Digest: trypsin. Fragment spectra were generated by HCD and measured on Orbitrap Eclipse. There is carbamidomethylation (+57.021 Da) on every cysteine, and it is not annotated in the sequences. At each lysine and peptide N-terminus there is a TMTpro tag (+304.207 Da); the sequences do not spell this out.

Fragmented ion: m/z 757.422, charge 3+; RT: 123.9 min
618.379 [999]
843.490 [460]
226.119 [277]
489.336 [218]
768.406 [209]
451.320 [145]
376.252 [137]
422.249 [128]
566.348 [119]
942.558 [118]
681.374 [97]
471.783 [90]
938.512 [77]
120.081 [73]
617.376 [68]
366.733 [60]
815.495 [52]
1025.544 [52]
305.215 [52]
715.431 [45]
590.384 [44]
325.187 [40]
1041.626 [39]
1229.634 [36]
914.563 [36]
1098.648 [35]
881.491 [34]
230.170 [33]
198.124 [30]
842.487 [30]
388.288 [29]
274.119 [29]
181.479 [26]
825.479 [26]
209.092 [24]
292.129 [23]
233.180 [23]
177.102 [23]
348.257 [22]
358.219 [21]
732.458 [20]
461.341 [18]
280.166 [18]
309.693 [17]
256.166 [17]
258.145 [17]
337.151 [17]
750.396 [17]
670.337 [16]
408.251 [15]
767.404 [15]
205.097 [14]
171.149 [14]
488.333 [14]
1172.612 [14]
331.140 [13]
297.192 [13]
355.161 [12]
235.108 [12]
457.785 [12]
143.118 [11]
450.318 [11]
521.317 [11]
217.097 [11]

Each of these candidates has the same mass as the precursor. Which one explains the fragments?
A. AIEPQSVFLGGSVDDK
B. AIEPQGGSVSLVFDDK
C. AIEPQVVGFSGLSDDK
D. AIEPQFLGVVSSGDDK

Option C. Match counts for b and y ions: 8 for A, 8 for B, 17 for C and 8 for D.

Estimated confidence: near certain
Matched peaks: {"451.320": "y1", "566.348": "y2", "681.374": "y3", "768.406": "y4", "881.491": "y5", "938.512": "y6", "1025.544": "y7", "1172.612": "y8", "1229.634": "y9", "376.252": "b1", "489.336": "b2", "618.379": "b3", "715.431": "b4", "843.490": "b5", "942.558": "b6", "1041.626": "b7", "1098.648": "b8", "750.396": "y4-H2O", "825.479": "b5-H2O", "348.257": "a1", "461.341": "a2", "590.384": "a3", "815.495": "a5", "914.563": "a6", "177.102": "internal GF-CO", "198.124": "internal PQ-CO", "205.097": "internal GF", "217.097": "internal FS-H2O", "226.119": "internal PQ", "235.108": "internal FS", "256.166": "internal VVG", "258.145": "internal SGL", "274.119": "internal GFS-H2O", "292.129": "internal GFS", "325.187": "internal PQV", "337.151": "internal EPQ-H2O", "355.161": "internal EPQ", "120.081": "immonium F", "305.215": "cleaved tag"}